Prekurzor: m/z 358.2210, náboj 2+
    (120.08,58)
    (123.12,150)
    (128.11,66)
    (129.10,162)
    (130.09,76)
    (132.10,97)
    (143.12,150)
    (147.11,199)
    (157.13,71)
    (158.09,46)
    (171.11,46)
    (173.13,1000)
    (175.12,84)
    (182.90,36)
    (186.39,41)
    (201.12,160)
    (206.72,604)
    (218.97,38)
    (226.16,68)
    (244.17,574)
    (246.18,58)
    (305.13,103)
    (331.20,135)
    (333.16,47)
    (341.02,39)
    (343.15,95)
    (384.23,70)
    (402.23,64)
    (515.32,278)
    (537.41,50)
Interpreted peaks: y1 (147.11) | y2 (244.17) | y3 (331.20) | y4 (402.23) | y5 (515.32) | b2 (201.12) | y1-18 (129.10) | y1-17 (130.09) | y2-18 (226.16) | y4-18 (384.23) | a2 (173.13)
Leading candidate: SLIASPK [high]
Elemental formula: C32H58N8O10
Calculated mass: 714.4276 Da
Precursor mass error: -0.2 ppm
Cleavages seen: 5 of 6
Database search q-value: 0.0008
Protein: CN hydrolase domain-containing protein (PF1017, Q8U233)
Location: 210-216

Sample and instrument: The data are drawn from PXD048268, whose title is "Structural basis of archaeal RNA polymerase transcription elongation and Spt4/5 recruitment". The material is from Pyrococcus furiosus. Sample conditions: material: His-tag affinity eluate from cell lysate; genotype: His-tagged rpoD (RNA polymerase subunit D); treatment: pulldown bait: His-tagged RNA polymerase; time: 12 hours growth; medium: half-strength SME with yeast extract, peptone, pyruvate; setting: 95 °C, anaerobic. Digestion: trypsin. The data come from Q Exactive HF.